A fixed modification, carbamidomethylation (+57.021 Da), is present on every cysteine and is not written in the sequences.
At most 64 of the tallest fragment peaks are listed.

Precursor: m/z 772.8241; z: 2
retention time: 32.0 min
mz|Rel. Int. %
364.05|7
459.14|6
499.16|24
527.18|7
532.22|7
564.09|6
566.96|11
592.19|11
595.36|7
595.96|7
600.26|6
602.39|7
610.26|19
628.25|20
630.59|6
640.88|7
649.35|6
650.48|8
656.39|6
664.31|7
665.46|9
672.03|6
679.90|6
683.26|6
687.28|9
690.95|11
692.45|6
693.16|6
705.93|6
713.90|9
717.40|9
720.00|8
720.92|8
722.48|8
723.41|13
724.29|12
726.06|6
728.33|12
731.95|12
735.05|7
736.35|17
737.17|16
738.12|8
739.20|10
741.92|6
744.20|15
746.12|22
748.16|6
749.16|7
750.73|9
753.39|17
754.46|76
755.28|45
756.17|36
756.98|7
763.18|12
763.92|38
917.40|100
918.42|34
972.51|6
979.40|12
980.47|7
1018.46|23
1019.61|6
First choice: FTDYTPCQDQNR - probable
Theoretical neutral mass: 1543.6362 Da
Mass error: -1.6 ppm
Explained intensity: 33%
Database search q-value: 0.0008
Measured neutral mass: 1543.634 Da
What each peak is:
364.05	b3
499.16	a4
527.18	b4
532.22	y4
600.26	a5
610.26	b5-18
628.25	b5
763.92	parent-18^2+
917.40	y7
918.42	y7 isotope
1018.46	y8
1019.61	y8 isotope

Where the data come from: Digest: trypsin. Fragmentation method: CID. Expect fragment mass errors of up to 0.5 m/z.